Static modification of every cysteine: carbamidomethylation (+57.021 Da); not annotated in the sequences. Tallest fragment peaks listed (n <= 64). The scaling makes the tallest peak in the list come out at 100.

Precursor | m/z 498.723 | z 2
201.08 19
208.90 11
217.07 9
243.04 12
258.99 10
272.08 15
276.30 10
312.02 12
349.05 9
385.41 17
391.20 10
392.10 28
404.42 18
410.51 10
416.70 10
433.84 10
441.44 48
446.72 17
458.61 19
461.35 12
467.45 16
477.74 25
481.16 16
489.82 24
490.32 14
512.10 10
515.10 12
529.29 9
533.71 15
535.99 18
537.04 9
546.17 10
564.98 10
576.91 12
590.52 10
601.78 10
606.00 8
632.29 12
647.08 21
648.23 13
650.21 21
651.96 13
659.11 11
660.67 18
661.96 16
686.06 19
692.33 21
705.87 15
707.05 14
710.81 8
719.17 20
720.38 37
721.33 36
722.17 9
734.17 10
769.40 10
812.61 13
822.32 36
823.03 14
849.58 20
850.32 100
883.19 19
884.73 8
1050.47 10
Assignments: y2 +TR (276.30); y3 +Q (404.42); y4 +G (461.35); y7 +DGS (720.38); y8 +E (849.58); b3 +FED (392.10); b8 (822.32); p-H2O 2+ (489.82)
Proposed peptide: FEDGSGQTR (98%)
PTMs: none
Matched intensity: 17%
Cleavages seen: 7 of 8
Protein: Choline transporter-like protein 5 (Slc44a5, Q5RJI2)
Residues: 195-203
Protein's organism: Mus musculus

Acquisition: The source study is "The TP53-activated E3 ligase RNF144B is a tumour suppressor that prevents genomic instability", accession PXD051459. Biological source: Mus musculus. Sample details: material: oncogene-expressing (E1A, HRas G12V) mouse embryonic fibroblasts; genotype: Rnf144b knockdown (shRNA); medium: DMEM with 10% FBS. The enzyme used for digestion was trypsin. The spectra come from Orbitrap Eclipse, and fragmentation was by HCD. Fragment masses are of low resolution, good to about 0.5 m/z.